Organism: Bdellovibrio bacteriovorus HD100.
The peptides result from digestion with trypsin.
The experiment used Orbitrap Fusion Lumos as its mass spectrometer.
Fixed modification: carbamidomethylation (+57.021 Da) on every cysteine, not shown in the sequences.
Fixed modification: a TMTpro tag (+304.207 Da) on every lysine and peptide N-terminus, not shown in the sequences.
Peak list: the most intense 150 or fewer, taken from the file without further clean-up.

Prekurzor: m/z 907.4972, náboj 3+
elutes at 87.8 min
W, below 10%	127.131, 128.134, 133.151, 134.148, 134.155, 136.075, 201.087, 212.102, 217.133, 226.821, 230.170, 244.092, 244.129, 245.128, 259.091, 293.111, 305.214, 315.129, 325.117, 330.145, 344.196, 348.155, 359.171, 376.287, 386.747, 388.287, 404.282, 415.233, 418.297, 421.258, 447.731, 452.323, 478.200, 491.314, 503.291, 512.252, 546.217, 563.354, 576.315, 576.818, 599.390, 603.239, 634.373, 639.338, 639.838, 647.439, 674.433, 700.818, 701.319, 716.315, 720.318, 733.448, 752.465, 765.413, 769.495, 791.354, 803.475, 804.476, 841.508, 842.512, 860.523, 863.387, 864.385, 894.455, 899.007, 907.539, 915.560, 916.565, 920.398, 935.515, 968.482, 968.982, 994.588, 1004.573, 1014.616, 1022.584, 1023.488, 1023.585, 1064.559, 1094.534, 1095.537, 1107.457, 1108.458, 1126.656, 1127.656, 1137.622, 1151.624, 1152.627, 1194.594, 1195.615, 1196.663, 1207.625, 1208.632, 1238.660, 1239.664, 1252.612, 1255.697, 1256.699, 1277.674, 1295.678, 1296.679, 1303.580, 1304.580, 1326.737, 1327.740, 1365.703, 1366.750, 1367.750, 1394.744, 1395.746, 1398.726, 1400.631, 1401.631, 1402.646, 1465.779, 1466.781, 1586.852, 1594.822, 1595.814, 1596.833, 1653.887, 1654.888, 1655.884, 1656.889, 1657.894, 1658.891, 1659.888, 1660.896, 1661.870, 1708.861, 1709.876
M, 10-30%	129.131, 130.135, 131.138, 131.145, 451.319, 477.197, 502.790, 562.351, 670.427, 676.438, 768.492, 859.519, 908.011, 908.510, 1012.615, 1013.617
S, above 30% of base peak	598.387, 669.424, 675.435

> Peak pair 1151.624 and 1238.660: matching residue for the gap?
Observed 87.036, residue mass 87.032, matched to serine (S).

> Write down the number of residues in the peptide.
It contains 20 residues.

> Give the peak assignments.
127.13	reporter ion
128.13	reporter ion
129.13	reporter ion
130.14	reporter ion
131.14	reporter ion
131.15	reporter ion
133.15	reporter ion
134.15	reporter ion
134.16	reporter ion
136.08	immonium Y
201.09	int. AE
212.10	int. NP
217.13	int. PF-CO
244.09	int. EN
244.13	int. SGV
245.13	int. PF
293.11	int. YE
305.21	tag ion
315.13	int. AEN
330.15	int. PSY-H2O
344.20	int. PFV
348.16	int. PSY
359.17	int. NPF
376.29	a1
404.28	b1
415.23	int. PFVA
451.32	y1
452.32	y1 13C
477.20	int. PSYE
478.20	int. PSYE 13C
491.31	b2
562.35	b3
563.35	b3 13C
598.39	y2
599.39	y2 13C
647.44	a4
669.42	y3
670.43	y3 13C
675.44	b4
676.44	b4 13C
768.49	y4
769.50	y4 13C
841.51	b6-H2O
842.51	b6-H2O 13C
859.52	b6
860.52	b6 13C
915.56	y5
916.57	y5 13C
994.59	a7
1004.57	b7-H2O
1012.62	y6
1013.62	y6 13C
1014.62	y6 13C2
1022.58	b7
1023.59	b7 13C
1126.66	y7
1127.66	y7 13C
1151.62	b8
1152.63	b8 13C
1238.66	b9
1239.66	b9 13C
1255.70	y8
1256.70	y8 13C
1277.67	b10-H2O
1295.68	b10
1296.68	b10 13C
1326.74	y9
1327.74	y9 13C
1366.75	a11
1367.75	a11 13C
1394.74	b11
1395.75	b11 13C
1465.78	b12
1466.78	b12 13C
1594.82	b13
1595.81	b13 13C
1708.86	b14
1709.88	b14 13C

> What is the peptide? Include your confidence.
1) VSALPSYESGVAENPFVAFK 99%

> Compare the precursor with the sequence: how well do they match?
The calculated m/z comes out at 907.4979, for an error of -0.8 ppm.